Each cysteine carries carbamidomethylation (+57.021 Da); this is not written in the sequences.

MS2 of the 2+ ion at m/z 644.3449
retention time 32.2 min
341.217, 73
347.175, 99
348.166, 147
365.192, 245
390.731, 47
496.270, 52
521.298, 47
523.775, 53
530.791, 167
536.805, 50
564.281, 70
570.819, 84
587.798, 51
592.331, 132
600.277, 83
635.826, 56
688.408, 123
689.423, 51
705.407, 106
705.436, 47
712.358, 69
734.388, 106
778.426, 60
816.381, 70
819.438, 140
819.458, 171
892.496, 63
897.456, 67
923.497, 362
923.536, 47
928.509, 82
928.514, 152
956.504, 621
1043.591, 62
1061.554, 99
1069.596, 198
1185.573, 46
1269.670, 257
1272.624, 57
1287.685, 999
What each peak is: y5 600.28 | y8 923.50 | y9++ 530.79 | y10++ 587.80 | b3 365.19 | b6 688.41 | b7 819.46 | b8 956.50 | b9 1069.60 | b10++ 570.82 | b3-NH3 348.17 | a8 928.51 | parent-NH3++ 635.83 | parent 1287.69 | internal PLLMHI 705.41
First choice: LNHPLLMHIAE
Confidence: 99%
Elemental formula: C58H94N16O15S; Precursor mass error: -4.1 ppm; Intensity explained: 65%; Bonds covered: 8 of 10; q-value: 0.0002; Organism: Caulobacter vibrioides; Measured neutral mass: 1286.675 Da; Cleavage: one end was not made by the enzyme

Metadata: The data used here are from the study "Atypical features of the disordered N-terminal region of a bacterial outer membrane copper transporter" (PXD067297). This one is from Caulobacter vibrioides NA1000. Conditions of this sample: strain: NA1000; medium: PYE. Enzymatic digestion was performed using trypsin. The data come from timsTOF Pro.